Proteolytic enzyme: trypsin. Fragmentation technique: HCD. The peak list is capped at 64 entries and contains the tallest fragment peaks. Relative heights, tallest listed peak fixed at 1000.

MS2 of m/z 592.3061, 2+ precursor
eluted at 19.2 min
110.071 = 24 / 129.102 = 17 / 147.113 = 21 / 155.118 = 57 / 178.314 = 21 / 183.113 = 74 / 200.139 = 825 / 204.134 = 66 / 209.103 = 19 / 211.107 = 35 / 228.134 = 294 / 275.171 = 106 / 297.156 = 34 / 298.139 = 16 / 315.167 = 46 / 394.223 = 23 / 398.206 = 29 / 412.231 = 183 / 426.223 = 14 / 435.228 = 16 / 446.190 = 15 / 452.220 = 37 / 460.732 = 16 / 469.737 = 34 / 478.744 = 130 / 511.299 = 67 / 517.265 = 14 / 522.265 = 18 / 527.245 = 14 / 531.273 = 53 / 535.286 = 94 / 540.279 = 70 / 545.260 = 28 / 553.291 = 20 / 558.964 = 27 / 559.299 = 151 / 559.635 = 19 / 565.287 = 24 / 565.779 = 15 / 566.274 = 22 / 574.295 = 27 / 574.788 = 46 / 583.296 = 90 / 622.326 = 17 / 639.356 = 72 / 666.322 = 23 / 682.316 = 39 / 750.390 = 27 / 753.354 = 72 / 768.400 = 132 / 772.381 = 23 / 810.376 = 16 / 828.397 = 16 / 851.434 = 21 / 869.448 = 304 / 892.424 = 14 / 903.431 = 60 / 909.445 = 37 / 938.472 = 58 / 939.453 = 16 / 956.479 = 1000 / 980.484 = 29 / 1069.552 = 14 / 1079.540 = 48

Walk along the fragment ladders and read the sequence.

The precursor ion at m/z 592.3061 carries charge 2+, so its neutral mass is 1182.598 Da.

The y series is read from the C-terminus and starts from water plus a proton (19.018):
y1 147.113: +128.095 = K
y2 204.134: +57.021 = G
y3 275.171: +71.037 = A
y4 412.231: +137.060 = H
y5 511.299: +99.068 = V
y6 639.356: +128.057 = Q
y7 768.400: +129.044 = E
y8 869.448: +101.048 = T
y9 956.479: +87.031 = S
Spacing between the final y ion and MH+: 227.13 = a gap that fits A + R, or L/I + N, or Q + V (order open)

b-ion series, N-terminus onward, starting at 1.007 (a proton):
b2 228.134: +227.127 = a gap that fits A + R, or L/I + N, or Q + V (order open)
b3 315.167: +87.033 = S
b5 545.260: +230.093 = a gap that fits E + T, or M + V (order open)
b7 772.381: +227.121 = a gap that fits A + R, or L/I + N, or Q + V (order open)
b8 909.445: +137.064 = H
b9 980.484: +71.039 = A
Beyond the last b ion, up to the whole peptide (MH+, less water): 185.11 = a gap that fits G + K (order open)

Sequence with mass gaps: [gap 227.127]STEQVHAGK.

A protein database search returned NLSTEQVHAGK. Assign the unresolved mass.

The gap of 227.127 is NL, calculated 227.127.
The peptide's calculated mass is 1182.599 Da.

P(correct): 99%
Annotated peaks: y9 (956.48); a2 (200.14); y8 (869.45); b2 (228.13); y4 (412.23); y7 (768.40); y9²⁺ (478.74); y3 (275.17); y10²⁺ (535.29); y6 (639.36); y5 (511.30); y2 (204.13); y9-H2O (938.47); b3 (315.17); b8 (909.45); b2-NH3 (211.11); b3-H2O (297.16); y9-H2O²⁺ (469.74); b9 (980.48); b4-H2O (398.21); b5 (545.26); y7-H2O (750.39); imm. H (110.07); y4-H2O (394.22); b7 (772.38); y1 (147.11); y8-H2O (851.43); internal-HA (209.10); y6-NH3 (622.33); y1-H2O (129.10); y8²⁺ (435.23); y9-NH3 (939.45); b3-NH3 (298.14); internal-STEQ (446.19); y8-H2O²⁺ (426.22); a5 (517.27); b8-NH3 (892.42); b5-H2O (527.25)